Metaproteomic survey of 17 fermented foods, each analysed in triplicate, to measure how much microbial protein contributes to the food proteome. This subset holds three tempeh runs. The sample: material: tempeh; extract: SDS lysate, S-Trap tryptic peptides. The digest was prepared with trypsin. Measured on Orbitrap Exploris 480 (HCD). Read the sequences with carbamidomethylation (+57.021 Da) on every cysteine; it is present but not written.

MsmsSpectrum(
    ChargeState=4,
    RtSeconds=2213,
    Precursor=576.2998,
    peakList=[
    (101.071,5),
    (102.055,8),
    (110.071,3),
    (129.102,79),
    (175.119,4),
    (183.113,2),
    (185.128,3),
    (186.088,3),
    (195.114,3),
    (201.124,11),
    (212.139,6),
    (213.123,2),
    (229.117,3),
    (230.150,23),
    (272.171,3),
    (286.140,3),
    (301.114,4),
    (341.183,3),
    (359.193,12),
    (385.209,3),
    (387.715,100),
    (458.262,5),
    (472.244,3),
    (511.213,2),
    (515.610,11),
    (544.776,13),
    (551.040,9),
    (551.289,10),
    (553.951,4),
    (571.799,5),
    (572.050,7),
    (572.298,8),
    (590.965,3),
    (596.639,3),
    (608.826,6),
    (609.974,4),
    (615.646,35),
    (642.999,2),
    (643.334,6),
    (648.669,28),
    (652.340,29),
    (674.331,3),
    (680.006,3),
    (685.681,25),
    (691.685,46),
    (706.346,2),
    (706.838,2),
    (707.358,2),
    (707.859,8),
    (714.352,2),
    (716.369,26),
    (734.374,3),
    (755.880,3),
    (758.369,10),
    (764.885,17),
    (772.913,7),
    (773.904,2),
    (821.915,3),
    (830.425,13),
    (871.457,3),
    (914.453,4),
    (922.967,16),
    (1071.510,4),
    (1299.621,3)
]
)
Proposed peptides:
- TKEVGQDIQSKAQDTREAAAR (very high)
Mods: none
Monoisotopic mass: 2301.1673 Da
Precursor error: +1.2 ppm
Explained intensity: 76%
Bonds covered: 13 of 20
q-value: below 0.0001
Observed mass: 2301.170 Da
Matched peaks: 387.715 = y7 2+, 691.685 = y19 3+, 615.646 = y17 3+, 652.340 = y12 2+, 648.669 = y18 3+, 716.369 = y13 2+, 230.150 = b2, 764.885 = b14 2+, 922.967 = y17 2+, 830.425 = y15 2+, 544.776 = y10 2+, 359.193 = b3, 515.610 = y14 3+, 201.124 = internal EV-CO, 551.289 = y20 4+ 13C, 758.369 = b7, 551.040 = y20 4+, 707.859 = y13-NH3 2+, 572.298 = parent-H2O 4+ 13C2, 102.055 = immonium E, 772.913 = y14 2+, 572.050 = parent-H2O 4+ 13C, 212.139 = b2-H2O, 608.826 = y11 2+, 101.071 = immonium Q, 571.799 = parent-H2O 4+, 458.262 = b4, 175.119 = y1, 1071.510 = y10-NH3, 914.453 = y17-NH3 2+, 301.114 = internal GQD, 553.951 = y15 3+, 341.183 = b3-H2O, 734.374 = y20 3+, 286.140 = internal EVG, 596.639 = y16 3+, 871.457 = b8, 186.088 = internal GQ, 229.117 = internal EV, 755.880 = b14-H2O 2+, 821.915 = y15-NH3 2+, 213.123 = b2-NH3